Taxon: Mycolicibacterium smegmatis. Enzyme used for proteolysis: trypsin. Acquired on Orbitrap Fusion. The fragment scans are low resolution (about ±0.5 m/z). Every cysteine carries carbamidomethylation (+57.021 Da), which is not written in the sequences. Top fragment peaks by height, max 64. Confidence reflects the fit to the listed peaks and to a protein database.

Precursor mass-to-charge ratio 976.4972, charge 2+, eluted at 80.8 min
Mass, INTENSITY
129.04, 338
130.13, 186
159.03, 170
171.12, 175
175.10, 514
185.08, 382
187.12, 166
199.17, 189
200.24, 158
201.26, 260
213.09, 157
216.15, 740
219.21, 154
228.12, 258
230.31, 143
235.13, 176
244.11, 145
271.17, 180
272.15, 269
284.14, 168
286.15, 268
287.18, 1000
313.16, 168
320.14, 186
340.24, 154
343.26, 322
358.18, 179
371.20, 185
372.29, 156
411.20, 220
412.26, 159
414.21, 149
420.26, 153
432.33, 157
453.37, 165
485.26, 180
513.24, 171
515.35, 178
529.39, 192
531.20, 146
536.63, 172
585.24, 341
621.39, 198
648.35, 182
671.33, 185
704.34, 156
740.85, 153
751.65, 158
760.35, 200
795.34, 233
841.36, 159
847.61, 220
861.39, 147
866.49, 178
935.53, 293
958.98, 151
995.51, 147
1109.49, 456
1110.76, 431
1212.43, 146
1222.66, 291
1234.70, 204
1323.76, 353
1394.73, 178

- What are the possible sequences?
  TNAIGTATINEAFYAAAPR
Match confidence: very high, 99%

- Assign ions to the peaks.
  175.10 y1, 199.17 b2-17, 216.15 b2, 272.15 y2, 287.18 b3, 343.26 y3, 414.21 y4, 485.26 y5, 648.35 y6, 795.34 y7, 866.49 y8, 995.51 y9, 1109.49 y10, 1222.66 y11, 1323.76 y12, 1394.73 y13

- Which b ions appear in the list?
  b2 and b3.